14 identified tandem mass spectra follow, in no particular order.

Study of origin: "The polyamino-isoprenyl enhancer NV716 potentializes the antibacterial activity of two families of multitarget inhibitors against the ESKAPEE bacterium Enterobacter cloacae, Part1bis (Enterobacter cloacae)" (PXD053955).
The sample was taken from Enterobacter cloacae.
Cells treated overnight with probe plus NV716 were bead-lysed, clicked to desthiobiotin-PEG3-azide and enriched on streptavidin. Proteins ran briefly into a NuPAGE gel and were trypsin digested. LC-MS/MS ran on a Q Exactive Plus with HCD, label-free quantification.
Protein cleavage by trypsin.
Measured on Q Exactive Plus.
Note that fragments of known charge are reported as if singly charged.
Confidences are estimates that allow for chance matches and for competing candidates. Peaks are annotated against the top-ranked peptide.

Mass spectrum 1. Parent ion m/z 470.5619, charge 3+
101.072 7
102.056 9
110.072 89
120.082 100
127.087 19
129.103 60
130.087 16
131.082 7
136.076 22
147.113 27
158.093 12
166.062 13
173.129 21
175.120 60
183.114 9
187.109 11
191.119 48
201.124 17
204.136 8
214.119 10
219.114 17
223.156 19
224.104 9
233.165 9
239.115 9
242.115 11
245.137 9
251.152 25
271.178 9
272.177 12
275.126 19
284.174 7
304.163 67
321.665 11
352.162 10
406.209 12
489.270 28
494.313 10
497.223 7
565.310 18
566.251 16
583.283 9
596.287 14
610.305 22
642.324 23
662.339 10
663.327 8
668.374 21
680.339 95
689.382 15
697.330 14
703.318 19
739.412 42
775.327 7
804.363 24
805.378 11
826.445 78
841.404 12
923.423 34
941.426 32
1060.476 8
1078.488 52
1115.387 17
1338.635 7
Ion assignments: 175.120 (y1), 304.163 (y2), 703.318 (y5), 352.162 (y5++), 804.363 (y6), 941.426 (y7), 1078.488 (y8), 596.287 (y9++), 1338.635 (y10), 219.114 (b2), 158.093 (y1-NH3), 923.423 (y7-H2O), 1060.476 (y8-H2O), 191.119 (a2), 223.156 (int IH-CO), 239.115 (int HT), 251.152 (int IH), 275.126 (int HH), 102.056 (immonium E), 110.072 (immonium H), 120.082 (immonium F)
Proposed sequence: AFIHHTHFDER [0.99]
Mods: none | Cleavages seen: 8 of 10 | Observed mass: 1408.664 Da

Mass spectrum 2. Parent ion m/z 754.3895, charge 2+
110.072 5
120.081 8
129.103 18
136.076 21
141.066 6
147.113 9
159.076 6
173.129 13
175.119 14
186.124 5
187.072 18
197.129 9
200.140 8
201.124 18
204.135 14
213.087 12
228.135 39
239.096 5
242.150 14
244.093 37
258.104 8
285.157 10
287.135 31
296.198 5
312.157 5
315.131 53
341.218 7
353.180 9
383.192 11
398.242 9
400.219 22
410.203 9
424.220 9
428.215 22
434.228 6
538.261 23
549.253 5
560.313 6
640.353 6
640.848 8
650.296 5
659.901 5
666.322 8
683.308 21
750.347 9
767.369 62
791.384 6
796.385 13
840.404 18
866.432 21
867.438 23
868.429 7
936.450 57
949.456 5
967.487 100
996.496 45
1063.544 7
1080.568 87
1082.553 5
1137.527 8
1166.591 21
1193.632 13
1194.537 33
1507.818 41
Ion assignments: 147.113 (y1), 204.135 (y2), 424.220 (y4), 538.261 (y5), 666.322 (y6), 767.369 (y7), 866.432 (y8), 967.487 (y9), 1080.568 (y10), 187.072 (b2), 244.093 (b3), 315.131 (b4), 428.215 (b5), 129.103 (y1-H2O), 186.124 (y2-H2O), 750.347 (y7-NH3), 1063.544 (y10-NH3), 410.203 (b5-H2O), 159.076 (a2), 287.135 (a4), 400.219 (a5), 173.129 (int TV-CO), 201.124 (int TV), 242.150 (int GAI), 136.076 (immonium Y), 867.438 (y8 iso1)
Proposed sequence: GEGAILTVTQNGYGK [0.99]
Mods: none | Cleavages seen: 12 of 14 | Observed mass: 1506.764 Da

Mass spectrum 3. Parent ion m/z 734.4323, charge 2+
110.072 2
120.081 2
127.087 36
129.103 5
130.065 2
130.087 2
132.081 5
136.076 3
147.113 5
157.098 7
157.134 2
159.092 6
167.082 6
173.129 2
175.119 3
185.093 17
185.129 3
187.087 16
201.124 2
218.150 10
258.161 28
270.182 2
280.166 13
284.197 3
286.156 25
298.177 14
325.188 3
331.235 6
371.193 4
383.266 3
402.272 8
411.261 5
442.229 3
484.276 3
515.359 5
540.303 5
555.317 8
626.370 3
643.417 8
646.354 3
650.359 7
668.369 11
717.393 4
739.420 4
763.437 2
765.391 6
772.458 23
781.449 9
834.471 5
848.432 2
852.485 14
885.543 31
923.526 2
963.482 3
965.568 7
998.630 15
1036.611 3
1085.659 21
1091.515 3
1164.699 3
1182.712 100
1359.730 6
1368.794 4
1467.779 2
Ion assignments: 147.113 (y1), 218.150 (y2), 331.235 (y3), 402.272 (y4), 515.359 (y5), 643.417 (y6), 772.458 (y7), 885.543 (y8), 998.630 (y9), 1085.659 (y10), 1182.712 (y11), 1368.794 (y12), 286.156 (b2), 129.103 (y1-H2O), 130.087 (y1-NH3), 201.124 (y2-NH3), 1164.699 (y11-H2O), 258.161 (a2), 157.098 (int PS-CO), 157.134 (int IA-CO), 167.082 (int PS-H2O), 185.093 (int PS), 185.129 (int IA), 280.166 (int PSI-H2O), 298.177 (int PSI), 371.193 (int LEQ), 411.261 (int PSIL), 442.229 (int EQIA), 484.276 (int ILEQ), 540.303 (int PSILE), 159.092 (immonium W)
Proposed sequence: VWPSILEQIAIAK [0.99]
Mods: none | Cleavages seen: 12 of 12 | Observed mass: 1466.850 Da

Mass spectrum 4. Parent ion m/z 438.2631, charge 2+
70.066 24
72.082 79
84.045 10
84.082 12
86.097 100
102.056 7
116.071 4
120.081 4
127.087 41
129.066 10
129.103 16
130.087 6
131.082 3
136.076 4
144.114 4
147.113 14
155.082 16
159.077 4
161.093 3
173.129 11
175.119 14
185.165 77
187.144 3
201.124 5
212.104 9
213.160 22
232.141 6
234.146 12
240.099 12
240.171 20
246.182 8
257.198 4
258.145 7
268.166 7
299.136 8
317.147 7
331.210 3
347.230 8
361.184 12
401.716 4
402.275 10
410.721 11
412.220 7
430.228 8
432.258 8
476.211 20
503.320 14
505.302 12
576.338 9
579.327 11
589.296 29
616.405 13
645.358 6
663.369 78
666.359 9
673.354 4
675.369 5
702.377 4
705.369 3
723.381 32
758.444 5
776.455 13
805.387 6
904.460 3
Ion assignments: 147.113 (y1), 234.146 (y2), 347.230 (y3), 505.302 (y5), 576.338 (y6), 663.369 (y7), 776.455 (y8), 213.160 (b2), 129.103 (y1-H2O), 130.087 (y1-NH3), 645.358 (y7-H2O), 758.444 (y8-H2O), 185.165 (a2), 129.066 (int AG), 131.082 (int SA-CO), 159.077 (int SA), 173.129 (int LS-CO), 201.124 (int LS), 317.147 (int SAGT), 72.082 (immonium V), 84.082 (immonium K-NH3), 86.097 (immonium L/I)
Proposed sequence: VLSAGTLSK [0.99]
Mods: none | Cleavages seen: 7 of 8 | Observed mass: 874.512 Da

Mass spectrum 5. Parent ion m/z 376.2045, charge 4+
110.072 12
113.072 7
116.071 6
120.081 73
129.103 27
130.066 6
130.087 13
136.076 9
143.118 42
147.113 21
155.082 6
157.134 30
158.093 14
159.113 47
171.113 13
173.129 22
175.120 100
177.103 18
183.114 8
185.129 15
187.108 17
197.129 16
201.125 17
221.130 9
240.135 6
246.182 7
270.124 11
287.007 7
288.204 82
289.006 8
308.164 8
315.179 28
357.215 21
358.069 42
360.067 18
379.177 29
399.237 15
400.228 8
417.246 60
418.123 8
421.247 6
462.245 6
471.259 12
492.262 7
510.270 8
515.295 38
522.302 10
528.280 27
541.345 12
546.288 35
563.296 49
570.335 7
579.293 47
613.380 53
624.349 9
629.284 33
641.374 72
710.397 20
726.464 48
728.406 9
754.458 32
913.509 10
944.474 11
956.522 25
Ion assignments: 175.120 (y1), 288.204 (y2), 417.246 (y3), 546.288 (y4), 400.228 (b3), 570.335 (b5), 641.374 (b6), 754.458 (b7), 421.247 (b8++), 956.522 (b9), 158.093 (y1-NH3), 399.237 (y3-H2O), 528.280 (y4-H2O), 624.349 (b6-NH3), 613.380 (a6), 726.464 (a7)
Proposed sequence: KRDGLALSDEEIR [0.99]
Mods: none | Cleavages seen: 9 of 12 | Observed mass: 1500.789 Da

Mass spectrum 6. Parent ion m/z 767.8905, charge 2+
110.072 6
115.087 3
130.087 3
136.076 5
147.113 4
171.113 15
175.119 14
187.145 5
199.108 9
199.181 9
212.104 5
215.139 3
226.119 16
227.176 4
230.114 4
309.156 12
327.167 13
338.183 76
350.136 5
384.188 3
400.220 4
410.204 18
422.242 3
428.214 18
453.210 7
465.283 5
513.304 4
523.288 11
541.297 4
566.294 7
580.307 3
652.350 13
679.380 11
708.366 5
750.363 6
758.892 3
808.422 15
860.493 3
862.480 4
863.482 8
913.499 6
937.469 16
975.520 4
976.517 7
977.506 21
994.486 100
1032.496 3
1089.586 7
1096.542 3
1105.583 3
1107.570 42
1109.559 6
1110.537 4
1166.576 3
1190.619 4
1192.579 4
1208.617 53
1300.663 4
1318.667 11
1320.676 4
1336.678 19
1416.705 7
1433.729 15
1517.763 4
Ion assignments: 175.119 (y1), 338.183 (y2), 453.210 (y3), 566.294 (y4), 679.380 (y5), 808.422 (y6), 937.469 (y7), 994.486 (y8), 1107.570 (y9), 1208.617 (y10), 1336.678 (y11), 1433.729 (y12), 199.108 (b2), 327.167 (b3), 428.214 (b4), 541.297 (b5), 1318.667 (y11-H2O), 1416.705 (y12-NH3), 708.366 (y12-H2O++), 309.156 (b3-H2O), 410.204 (b4-H2O), 523.288 (b5-H2O), 580.307 (b6-H2O), 171.113 (a2), 400.220 (a4), 513.304 (a5), 758.892 (prec-H2O++), 187.145 (int TI-CO), 199.181 (int LL-CO), 212.104 (int QT-H2O), 215.139 (int TI), 226.119 (int PQ), 227.176 (int LL), 230.114 (int QT), 136.076 (immonium Y)
Proposed sequence: TPQTIGEELLDYR [0.99]
Mods: none | Cleavages seen: 12 of 12 | Observed mass: 1533.766 Da

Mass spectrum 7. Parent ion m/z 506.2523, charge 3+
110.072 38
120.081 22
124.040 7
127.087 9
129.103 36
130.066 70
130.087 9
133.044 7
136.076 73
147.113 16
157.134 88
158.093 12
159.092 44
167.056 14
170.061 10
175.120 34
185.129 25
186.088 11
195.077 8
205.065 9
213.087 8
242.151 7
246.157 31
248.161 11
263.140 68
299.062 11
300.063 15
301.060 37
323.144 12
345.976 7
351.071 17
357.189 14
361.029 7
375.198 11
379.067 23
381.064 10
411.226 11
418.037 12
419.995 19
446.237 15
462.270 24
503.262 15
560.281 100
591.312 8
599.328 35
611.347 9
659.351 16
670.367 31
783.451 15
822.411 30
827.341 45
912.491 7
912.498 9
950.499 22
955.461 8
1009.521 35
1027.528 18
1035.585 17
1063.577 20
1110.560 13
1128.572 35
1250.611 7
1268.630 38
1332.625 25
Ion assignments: 175.120 (y1), 462.270 (y4), 599.328 (y5), 670.367 (y6), 783.451 (y7), 912.491 (y8), 1027.528 (y9), 1128.572 (y10), 1332.625 (y12), 185.129 (b2), 242.151 (b3), 158.093 (y1-NH3), 1110.560 (y10-H2O), 1268.630 (y12-CH4SO), 157.134 (a2), 110.072 (immonium H)
Proposed sequence: ALGM[Oxidation]TDELAHSSIR [0.99]
Mods: oxidation on M4 | Cleavages seen: 10 of 13 | Observed mass: 1515.735 Da

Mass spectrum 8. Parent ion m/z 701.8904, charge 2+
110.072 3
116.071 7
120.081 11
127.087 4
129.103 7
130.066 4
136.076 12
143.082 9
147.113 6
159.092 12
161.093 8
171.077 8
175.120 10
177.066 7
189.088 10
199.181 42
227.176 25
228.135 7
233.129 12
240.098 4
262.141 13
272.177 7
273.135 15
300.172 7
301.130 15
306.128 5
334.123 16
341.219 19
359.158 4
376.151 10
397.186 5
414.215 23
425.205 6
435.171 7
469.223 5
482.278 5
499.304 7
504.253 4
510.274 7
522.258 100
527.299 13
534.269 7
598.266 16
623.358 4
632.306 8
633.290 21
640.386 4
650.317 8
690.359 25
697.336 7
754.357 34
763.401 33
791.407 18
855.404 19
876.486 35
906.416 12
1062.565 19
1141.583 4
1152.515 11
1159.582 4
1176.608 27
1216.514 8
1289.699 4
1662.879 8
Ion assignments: 147.113 (y1), 262.141 (y2), 425.205 (y3), 522.258 (y4), 650.317 (y5), 763.401 (y6), 876.486 (y7), 1062.565 (y8), 1176.608 (y9), 1289.699 (y10), 227.176 (b2), 341.219 (b3), 527.299 (b4), 640.386 (b5), 129.103 (y1-H2O), 632.306 (y5-H2O), 633.290 (y5-NH3), 1159.582 (y9-NH3), 510.274 (b4-NH3), 623.358 (b5-NH3), 199.181 (a2), 499.304 (a4), 228.135 (int LN), 272.177 (int WL-CO), 273.135 (int NW-CO), 300.172 (int WL), 301.130 (int NW), 376.151 (int PYD), 414.215 (int LNW), 136.076 (immonium Y), 159.092 (immonium W)
Proposed sequence: ILNWLLQPYDK [0.99]
Mods: none | Cleavages seen: 10 of 10 | Observed mass: 1401.766 Da

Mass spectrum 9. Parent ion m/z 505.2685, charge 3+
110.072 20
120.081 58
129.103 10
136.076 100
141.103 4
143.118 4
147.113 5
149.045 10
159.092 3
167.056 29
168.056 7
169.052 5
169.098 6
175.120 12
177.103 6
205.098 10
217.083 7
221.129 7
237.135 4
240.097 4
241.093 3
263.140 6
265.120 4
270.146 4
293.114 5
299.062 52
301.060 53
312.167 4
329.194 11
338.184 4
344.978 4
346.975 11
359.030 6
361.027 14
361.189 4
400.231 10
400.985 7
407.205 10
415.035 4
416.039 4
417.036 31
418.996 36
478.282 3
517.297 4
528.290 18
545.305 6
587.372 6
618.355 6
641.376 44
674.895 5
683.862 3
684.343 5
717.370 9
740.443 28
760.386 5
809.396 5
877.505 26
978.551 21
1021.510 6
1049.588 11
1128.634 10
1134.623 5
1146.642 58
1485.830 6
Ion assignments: 175.120 (y1), 329.194 (y3), 400.231 (y4), 528.290 (y5), 641.376 (y6), 740.443 (y7), 877.505 (y8), 978.551 (y9), 1049.588 (y10), 1146.642 (y11), 683.862 (y13++), 205.098 (b2), 312.167 (y3-NH3), 1128.634 (y11-H2O), 177.103 (a2), 141.103 (int PA-CO), 169.098 (int PA), 237.135 (int HV), 270.146 (int PAT), 338.184 (int THV), 407.205 (int PATH), 478.282 (int HVIQ), 110.072 (immonium H), 120.081 (immonium F), 136.076 (immonium Y)
Proposed sequence: FGYPATHVIQAPGR [0.99]
Mods: none | Cleavages seen: 12 of 13 | Observed mass: 1512.784 Da

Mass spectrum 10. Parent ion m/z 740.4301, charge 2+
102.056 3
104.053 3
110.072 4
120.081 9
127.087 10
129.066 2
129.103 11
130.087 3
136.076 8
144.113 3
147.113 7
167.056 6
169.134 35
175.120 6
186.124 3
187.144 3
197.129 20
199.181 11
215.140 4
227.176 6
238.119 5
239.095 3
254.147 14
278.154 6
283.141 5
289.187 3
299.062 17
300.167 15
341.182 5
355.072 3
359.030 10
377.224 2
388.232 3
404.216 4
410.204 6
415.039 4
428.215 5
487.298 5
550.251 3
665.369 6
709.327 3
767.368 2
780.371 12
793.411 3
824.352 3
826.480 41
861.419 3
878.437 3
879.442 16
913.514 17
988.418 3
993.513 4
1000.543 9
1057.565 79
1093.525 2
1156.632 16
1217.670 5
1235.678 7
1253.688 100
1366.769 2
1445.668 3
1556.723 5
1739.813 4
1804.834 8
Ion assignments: 175.120 (y1), 388.232 (y4), 487.298 (y5), 826.480 (y8), 913.514 (y9), 1000.543 (y10), 1057.565 (y11), 1156.632 (y12), 1253.688 (y13), 1366.769 (y14), 227.176 (b2), 300.167 (y3-NH3), 1235.678 (y13-H2O), 199.181 (a2), 169.134 (int PV-CO), 197.129 (int PV), 341.182 (int PVGS), 428.215 (int PVGSS), 102.056 (immonium E)
Proposed sequence: LLPVGSSPLEVAAAR [0.99]
Mods: none | Cleavages seen: 10 of 14 | Observed mass: 1478.846 Da

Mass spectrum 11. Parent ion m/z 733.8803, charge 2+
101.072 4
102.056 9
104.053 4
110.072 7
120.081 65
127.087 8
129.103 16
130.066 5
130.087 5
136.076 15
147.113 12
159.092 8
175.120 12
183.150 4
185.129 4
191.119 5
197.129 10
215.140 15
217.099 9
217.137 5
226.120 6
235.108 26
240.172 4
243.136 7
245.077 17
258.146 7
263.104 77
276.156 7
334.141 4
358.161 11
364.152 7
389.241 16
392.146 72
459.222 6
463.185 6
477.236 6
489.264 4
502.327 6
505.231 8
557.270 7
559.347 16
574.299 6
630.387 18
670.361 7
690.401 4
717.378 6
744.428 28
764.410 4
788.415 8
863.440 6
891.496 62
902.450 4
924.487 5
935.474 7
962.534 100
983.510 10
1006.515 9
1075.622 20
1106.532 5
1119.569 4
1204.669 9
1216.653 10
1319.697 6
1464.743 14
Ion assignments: 147.113 (y1), 276.156 (y2), 389.241 (y3), 502.327 (y4), 559.347 (y5), 630.387 (y6), 744.428 (y7), 891.496 (y8), 962.534 (y9), 1075.622 (y10), 1204.669 (y11), 1319.697 (y12), 263.104 (b2), 392.146 (b3), 505.231 (b4), 129.103 (y1-H2O), 130.087 (y1-NH3), 258.146 (y2-H2O), 235.108 (a2), 364.152 (a3), 477.236 (a4), 185.129 (int IA), 215.140 (int EI-CO), 243.136 (int EI), 245.077 (int DE), 358.161 (int DEI), 102.056 (immonium E), 120.081 (immonium F)
Proposed sequence: FDEIAFNAGLLEK [0.99]
Mods: none | Cleavages seen: 12 of 12 | Observed mass: 1465.746 Da

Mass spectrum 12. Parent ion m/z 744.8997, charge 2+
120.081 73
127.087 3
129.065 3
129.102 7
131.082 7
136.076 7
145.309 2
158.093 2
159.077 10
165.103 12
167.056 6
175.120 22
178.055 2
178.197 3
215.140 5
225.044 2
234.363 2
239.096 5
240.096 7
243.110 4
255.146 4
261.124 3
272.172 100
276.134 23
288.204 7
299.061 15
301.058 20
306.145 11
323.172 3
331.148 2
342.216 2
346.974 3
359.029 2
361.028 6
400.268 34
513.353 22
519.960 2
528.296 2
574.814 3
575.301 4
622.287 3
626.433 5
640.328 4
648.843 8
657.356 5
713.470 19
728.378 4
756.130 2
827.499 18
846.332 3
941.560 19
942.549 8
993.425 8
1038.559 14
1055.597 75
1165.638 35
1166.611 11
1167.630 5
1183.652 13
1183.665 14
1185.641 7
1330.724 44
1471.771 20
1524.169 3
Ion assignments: 175.120 (y1), 272.172 (y2), 400.268 (y3), 513.353 (y4), 626.433 (y5), 713.470 (y6), 827.499 (y7), 941.560 (y8), 1055.597 (y9), 528.296 (y9++), 1183.652 (y10), 1330.724 (y11), 159.077 (b2), 306.145 (b3), 158.093 (y1-NH3), 255.146 (y2-NH3), 1038.559 (y9-NH3), 1165.638 (y10-H2O), 657.356 (y11-NH3++), 846.332 (b8-NH3), 648.843 (b12-H2O++), 131.082 (a2), 243.110 (int QN), 276.134 (int FQ), 120.081 (immonium F)
Proposed sequence: SAFQNNNSLLKPR [0.99]
Mods: none | Cleavages seen: 11 of 12 | Observed mass: 1487.785 Da

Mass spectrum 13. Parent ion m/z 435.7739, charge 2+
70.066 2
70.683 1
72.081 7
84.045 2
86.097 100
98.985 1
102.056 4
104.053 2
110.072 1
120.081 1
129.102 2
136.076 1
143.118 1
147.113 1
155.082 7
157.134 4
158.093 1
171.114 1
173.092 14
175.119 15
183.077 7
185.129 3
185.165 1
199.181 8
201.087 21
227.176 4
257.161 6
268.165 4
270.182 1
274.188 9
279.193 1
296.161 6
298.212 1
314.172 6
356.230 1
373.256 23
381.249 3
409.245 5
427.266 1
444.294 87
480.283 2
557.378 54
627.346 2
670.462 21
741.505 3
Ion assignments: 175.119 (y1), 274.188 (y2), 373.256 (y3), 444.294 (y4), 557.378 (y5), 279.193 (y5++), 670.462 (y6), 741.505 (y7), 201.087 (b2), 314.172 (b3), 158.093 (y1-NH3), 257.161 (y2-NH3), 356.230 (y3-NH3), 183.077 (b2-H2O), 296.161 (b3-H2O), 409.245 (b4-H2O), 480.283 (b5-H2O), 102.056 (a1), 173.092 (a2), 427.266 (prec-NH3++), 143.118 (int AV-CO), 157.134 (int AL-CO), 171.114 (int AV), 185.129 (int AL), 199.181 (int LL-CO), 227.176 (int LL), 270.182 (int AVV), 298.212 (int ALL), 72.081 (immonium V), 84.045 (immonium E-H2O), 86.097 (immonium L/I)
Proposed sequence: EALLAVVR [0.99]
Mods: none | Cleavages seen: 7 of 7 | Observed mass: 869.533 Da

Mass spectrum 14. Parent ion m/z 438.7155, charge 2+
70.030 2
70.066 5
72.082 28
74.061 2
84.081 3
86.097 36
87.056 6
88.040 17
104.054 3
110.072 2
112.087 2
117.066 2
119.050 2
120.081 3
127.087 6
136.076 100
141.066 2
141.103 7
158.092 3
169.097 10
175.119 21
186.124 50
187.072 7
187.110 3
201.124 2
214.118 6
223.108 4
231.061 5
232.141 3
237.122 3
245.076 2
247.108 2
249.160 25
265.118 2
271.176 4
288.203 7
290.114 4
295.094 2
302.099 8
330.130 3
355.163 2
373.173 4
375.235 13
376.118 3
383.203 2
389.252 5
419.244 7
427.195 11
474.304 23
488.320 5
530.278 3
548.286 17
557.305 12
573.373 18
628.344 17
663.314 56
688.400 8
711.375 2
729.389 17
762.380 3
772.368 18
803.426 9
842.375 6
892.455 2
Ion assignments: 175.119 (y1), 288.203 (y2), 419.244 (y3), 548.286 (y4), 663.314 (y5), 762.380 (y6), 214.118 (b2), 158.092 (y1-NH3), 271.176 (y2-NH3), 530.278 (y4-H2O), 87.056 (a1), 186.124 (a2), 376.118 (int DEM), 72.082 (immonium V), 86.097 (immonium L/I), 88.040 (immonium D), 104.054 (immonium M), 112.087 (immonium R-NH3)
Proposed sequence: NVDEMLR [0.99]
Mods: none | Cleavages seen: 6 of 6 | Observed mass: 875.416 Da